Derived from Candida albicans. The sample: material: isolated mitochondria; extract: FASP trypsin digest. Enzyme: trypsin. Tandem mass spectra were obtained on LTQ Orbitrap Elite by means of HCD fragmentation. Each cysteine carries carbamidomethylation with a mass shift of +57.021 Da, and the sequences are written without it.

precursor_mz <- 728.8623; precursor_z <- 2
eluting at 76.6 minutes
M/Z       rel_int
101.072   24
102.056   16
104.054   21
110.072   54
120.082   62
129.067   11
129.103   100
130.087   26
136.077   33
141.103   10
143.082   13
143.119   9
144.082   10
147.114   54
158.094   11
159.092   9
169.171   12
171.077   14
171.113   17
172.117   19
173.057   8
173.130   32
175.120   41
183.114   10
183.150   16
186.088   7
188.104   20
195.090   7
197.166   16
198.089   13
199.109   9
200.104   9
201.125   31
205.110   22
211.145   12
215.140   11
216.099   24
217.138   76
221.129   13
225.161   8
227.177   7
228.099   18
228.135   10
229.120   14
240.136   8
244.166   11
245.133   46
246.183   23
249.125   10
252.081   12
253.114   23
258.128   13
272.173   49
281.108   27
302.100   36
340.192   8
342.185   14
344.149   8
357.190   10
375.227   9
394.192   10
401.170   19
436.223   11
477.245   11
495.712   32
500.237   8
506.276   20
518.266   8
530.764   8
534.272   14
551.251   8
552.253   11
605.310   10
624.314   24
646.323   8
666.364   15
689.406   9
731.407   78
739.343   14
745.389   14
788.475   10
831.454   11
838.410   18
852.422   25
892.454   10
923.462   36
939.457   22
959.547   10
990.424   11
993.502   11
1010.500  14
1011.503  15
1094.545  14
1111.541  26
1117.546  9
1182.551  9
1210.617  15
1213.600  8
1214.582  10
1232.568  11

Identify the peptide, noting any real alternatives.
1. NTFTTFVQQNEK (confidence 99%)

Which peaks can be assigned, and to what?
129.103 y1-H2O, 120.082 imm(F), 147.114 y1, 130.087 y1-NH3, 101.072 imm(Q), 216.099 b2, 939.457 b8, 188.104 a2, 102.056 imm(E), 745.389 y6, 1094.545 y9, 198.089 b2-H2O, 993.502 y8, 892.454 y7, 646.323 y5, 518.266 y4, 500.237 y4-H2O

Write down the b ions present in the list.
b2 and b8.

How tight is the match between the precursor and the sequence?
That is an error of +7.3 ppm, since the calculated m/z is 728.8570.

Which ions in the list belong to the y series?
y1, y4, y5, y6, y7, y8 and y9.